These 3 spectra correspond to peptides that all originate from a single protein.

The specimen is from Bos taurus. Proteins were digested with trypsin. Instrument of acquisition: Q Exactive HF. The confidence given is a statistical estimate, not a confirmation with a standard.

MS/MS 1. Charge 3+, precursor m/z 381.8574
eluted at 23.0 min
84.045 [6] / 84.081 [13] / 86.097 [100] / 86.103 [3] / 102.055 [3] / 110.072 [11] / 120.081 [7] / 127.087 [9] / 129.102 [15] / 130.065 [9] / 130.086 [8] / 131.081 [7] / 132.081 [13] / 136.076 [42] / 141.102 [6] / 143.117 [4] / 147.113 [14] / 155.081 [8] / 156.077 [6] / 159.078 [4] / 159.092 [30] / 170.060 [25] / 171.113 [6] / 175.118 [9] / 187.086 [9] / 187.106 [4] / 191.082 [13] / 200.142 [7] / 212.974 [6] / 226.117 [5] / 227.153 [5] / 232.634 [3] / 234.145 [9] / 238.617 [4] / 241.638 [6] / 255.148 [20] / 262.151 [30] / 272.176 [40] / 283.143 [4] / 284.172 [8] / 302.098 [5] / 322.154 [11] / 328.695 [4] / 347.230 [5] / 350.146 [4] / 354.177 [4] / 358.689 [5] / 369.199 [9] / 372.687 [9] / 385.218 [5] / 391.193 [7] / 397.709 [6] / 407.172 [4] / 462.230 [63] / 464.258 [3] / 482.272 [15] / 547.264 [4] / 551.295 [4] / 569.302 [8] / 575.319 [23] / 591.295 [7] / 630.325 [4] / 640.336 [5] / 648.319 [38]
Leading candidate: YWGPASPTHK, almost certain, 99%
Explained peaks: 84.081 imm(K-NH3), 110.072 imm(H), 129.102 y1-H2O, 130.086 y1-NH3, 136.076 imm(Y), 147.113 y1, 159.092 imm(W), 226.117 internal GPA, 232.634 y4-H2O^2+, 241.638 y4^2+, 284.172 y2, 322.154 a2, 350.146 b2, 369.199 y7^2+, 385.218 y3, 397.709 y8^2+, 407.172 b3, 464.258 y4-H2O, 482.272 y4, 551.295 y5-H2O, 569.302 y5, 640.336 y6

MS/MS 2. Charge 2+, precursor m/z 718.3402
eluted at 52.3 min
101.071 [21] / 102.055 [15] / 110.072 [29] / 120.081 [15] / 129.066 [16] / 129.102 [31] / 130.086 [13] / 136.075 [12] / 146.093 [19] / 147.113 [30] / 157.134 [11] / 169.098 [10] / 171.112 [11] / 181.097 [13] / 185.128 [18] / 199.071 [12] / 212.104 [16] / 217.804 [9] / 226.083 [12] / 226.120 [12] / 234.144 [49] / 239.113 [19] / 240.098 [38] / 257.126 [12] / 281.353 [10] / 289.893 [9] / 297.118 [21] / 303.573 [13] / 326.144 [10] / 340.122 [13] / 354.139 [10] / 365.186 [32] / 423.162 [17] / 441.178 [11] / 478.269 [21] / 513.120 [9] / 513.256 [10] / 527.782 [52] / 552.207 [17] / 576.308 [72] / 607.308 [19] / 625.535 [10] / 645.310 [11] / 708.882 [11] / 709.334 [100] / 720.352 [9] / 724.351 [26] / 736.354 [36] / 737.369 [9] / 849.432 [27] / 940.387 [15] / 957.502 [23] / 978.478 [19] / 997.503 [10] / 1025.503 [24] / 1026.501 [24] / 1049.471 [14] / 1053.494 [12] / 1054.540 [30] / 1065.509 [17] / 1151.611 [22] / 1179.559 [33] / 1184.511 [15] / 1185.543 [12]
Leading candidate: QQGGSELEELMSK, almost certain, 99%
Explained peaks: 101.071 a1, 102.055 imm(E), 129.102 y1-H2O, 130.086 y1-NH3, 147.113 y1, 234.144 y2, 239.113 b2-H2O, 240.098 b2-NH3, 257.126 b2, 297.118 b3-NH3, 354.139 b4-NH3, 365.186 y3, 441.178 b5-NH3, 478.269 y4, 607.308 y5, 645.310 y12-H2O^2+, 709.334 p-H2O^2+, 736.354 y6, 849.432 y7, 940.387 b9-H2O, 978.478 y8, 1053.494 b10-H2O, 1065.509 y9, 1179.559 y11, 1184.511 b11-H2O

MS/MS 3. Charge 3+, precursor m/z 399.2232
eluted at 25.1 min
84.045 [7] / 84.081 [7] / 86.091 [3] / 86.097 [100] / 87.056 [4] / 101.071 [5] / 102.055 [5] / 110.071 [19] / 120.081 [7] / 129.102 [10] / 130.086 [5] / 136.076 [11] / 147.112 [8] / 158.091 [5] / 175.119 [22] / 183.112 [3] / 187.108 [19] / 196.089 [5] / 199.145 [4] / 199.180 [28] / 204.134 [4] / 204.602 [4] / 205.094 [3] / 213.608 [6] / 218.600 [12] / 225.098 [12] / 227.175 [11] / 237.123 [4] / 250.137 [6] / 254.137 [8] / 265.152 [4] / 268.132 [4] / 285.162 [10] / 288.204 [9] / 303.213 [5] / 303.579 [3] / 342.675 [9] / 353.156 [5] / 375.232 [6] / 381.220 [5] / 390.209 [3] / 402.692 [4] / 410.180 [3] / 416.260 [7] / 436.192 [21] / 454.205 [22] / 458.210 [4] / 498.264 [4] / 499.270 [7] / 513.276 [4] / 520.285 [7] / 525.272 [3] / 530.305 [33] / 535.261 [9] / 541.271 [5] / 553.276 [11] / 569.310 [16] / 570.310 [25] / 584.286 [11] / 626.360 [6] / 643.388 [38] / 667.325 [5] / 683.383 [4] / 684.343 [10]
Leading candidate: HSQTVLNQLR, almost certain, 99%
Explained peaks: 84.045 imm(Q-NH3), 86.097 imm(L/I), 87.056 imm(N), 101.071 imm(Q), 110.071 imm(H), 158.091 y1-NH3, 175.119 y1, 218.600 b4-H2O^2+, 225.098 b2, 268.132 b5-H2O^2+, 288.204 y2, 353.156 b3, 416.260 y3, 436.192 b4-H2O, 454.205 b4, 513.276 y4-NH3, 530.305 y4, 535.261 b5-H2O, 553.276 b5, 626.360 y5-NH3, 643.388 y5

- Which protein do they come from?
  Epidermal growth factor receptor kinase substrate 8-like protein 2 (EPS8L2, G5E5T1).

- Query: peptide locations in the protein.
  HSQTVLNQLR (260-269), YWGPASPTHK (700-709), QQGGSELEELMSK (826-838).

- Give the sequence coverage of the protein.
  33 of the 851 residues, or 4%.